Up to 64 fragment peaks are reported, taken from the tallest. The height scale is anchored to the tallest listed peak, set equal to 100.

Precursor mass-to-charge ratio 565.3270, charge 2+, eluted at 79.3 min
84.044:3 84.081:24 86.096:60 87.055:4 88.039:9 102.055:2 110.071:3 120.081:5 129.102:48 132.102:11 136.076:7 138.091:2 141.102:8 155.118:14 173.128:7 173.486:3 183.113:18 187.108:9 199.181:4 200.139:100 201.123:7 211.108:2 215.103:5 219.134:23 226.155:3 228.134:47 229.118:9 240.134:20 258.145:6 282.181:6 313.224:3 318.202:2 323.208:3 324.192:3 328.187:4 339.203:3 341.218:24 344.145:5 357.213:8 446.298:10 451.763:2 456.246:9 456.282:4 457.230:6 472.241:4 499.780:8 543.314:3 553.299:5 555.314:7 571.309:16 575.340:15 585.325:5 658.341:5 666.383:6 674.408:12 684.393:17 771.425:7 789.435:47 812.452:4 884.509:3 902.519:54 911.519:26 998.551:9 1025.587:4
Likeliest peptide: NLLDVEKVSL (almost certain, 99%)
Elemental formula: C50H88N12O17 | Monoisotopic mass: 1128.6390 Da | Matched intensity: 77% | Order not shown by the fragments: N1-L2
Peak identities:
132.10 y1
219.13 y2
318.20 y3
446.30 y4
575.34 y5
674.41 y6
789.44 y7
902.52 y8
451.76 y8^2+
228.13 b2
341.22 b3
456.25 b4
555.31 b5
812.45 b7
911.52 b8
998.55 b9
499.78 b9^2+
201.12 y2-H2O
771.43 y7-H2O
884.51 y8-H2O
211.11 b2-NH3
323.21 b3-H2O
324.19 b3-NH3
87.06 a1
200.14 a2
313.22 a3
187.11 internal VS
215.10 internal DV
229.12 internal LD
240.13 internal EK-H2O
258.15 internal EK
328.19 internal LDV
339.20 internal VEK-H2O
344.15 internal DVE
357.21 internal VEK
456.28 internal VEKV
457.23 internal LDVE
472.24 internal DVEK
84.04 immonium E-H2O
84.08 immonium K-NH3
86.10 immonium L/I
88.04 immonium D
102.06 immonium E

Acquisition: Sample organism: Homo sapiens. Recorded for this sample: run type: fraction series; strain: SK-N-MC expressing HLA-A*02:01; material: cells; health: Ewing sarcoma; treatment: interferon gamma; dose: 100 IU/mL; time: 24 h; extract: HLA class I peptides (bb7.2 immunoprecipitation); fraction: 6. The samples were not digested with a protease. Fragmentation was carried out by HCD, with Orbitrap Fusion as the instrument.